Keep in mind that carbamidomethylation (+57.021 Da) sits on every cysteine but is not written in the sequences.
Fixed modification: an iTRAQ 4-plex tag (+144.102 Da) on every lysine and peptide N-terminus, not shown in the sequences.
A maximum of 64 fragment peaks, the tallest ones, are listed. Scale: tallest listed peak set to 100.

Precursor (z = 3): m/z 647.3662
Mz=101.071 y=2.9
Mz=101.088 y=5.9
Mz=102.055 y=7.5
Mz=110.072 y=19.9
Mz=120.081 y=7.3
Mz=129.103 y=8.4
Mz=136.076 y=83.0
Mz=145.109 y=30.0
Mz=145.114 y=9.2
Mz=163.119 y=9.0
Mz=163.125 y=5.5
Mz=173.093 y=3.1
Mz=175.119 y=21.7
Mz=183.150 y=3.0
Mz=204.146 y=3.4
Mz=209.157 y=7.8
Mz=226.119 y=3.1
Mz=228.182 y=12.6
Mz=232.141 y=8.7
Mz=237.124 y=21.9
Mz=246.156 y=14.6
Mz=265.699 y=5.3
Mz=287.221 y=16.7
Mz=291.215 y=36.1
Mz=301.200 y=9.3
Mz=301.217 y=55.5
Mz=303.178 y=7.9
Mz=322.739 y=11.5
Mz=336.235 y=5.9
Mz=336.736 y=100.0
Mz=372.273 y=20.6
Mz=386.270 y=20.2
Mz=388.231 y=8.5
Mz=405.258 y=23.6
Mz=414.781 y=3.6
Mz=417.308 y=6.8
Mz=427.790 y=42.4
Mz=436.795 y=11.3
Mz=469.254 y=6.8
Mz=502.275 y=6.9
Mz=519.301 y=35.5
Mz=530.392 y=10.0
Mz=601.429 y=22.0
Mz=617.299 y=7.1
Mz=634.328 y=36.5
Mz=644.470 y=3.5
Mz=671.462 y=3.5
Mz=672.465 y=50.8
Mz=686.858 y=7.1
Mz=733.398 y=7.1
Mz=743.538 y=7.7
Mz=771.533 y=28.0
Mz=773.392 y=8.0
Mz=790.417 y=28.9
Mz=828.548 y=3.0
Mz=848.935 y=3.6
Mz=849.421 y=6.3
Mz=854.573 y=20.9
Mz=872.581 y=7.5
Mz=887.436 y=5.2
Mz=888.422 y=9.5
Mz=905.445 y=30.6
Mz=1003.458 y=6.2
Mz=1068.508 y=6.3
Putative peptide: KLAAVTYN(+0.98)GVDNNK
Certainty: 99%
Alternative assignments: none in contention
Molecular formula: C77[13C]9H142N21[15N]3O26; Calculated mass: 1939.0740 Da; Precursor mass error: +1.4 ppm; Bonds covered: 13 of 13; Protein's organism: Mus musculus; Neutral mass: 1939.077 Da; Residues the ladder does not order: none
Fragment annotation:
- 136.076: Y immonium
- 145.109: intact tag
- 209.157: b(1)++
- 265.699: b(2)++
- 291.215: y(1)
- 301.217: b(3)++
- 336.736: b(4)++
- 386.270: b(5)++
- 388.231: y(2)-NH3
- 405.258: y(2)
- 417.308: b(1)
- 427.790: b(6)-H2O++
- 436.795: b(6)++
- 502.275: y(3)-NH3
- 519.301: y(3)
- 530.392: b(2)
- 601.429: b(3)
- 617.299: y(4)-NH3
- 634.328: y(4)
- 644.470: a(4)
- 672.465: b(4)
- 733.398: y(5)
- 743.538: a(5)
- 771.533: b(5)
- 773.392: y(6)-NH3
- 790.417: y(6)
- 854.573: b(6)-H2O
- 872.581: b(6)
- 887.436: y(7)-H2O
- 888.422: y(7)-NH3
- 905.445: y(7)
- 1068.508: y(8)

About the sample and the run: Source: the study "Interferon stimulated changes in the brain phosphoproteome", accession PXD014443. Sample from Mus musculus. The study asks how type I interferon (IFN-α) changes protein phosphorylation in the brain. Primary mouse microglia and astrocytes were treated with IFN-α for 0, 5, 15 and 30 min, and cerebella of transgenic GIFN39 mice with brain-targeted IFN-α production were compared with wild-type mice. Conditions were multiplexed with isobaric labels, and peptides were split into phospho-enriched and non-phosphorylated populations with HILIC fractionation. Conditions of this sample: material: primary astrocytes; extract: singly phosphorylated peptides; fraction: 2. The proteins were cleaved with trypsin. The mass spectrometer used for acquisition was Q Exactive.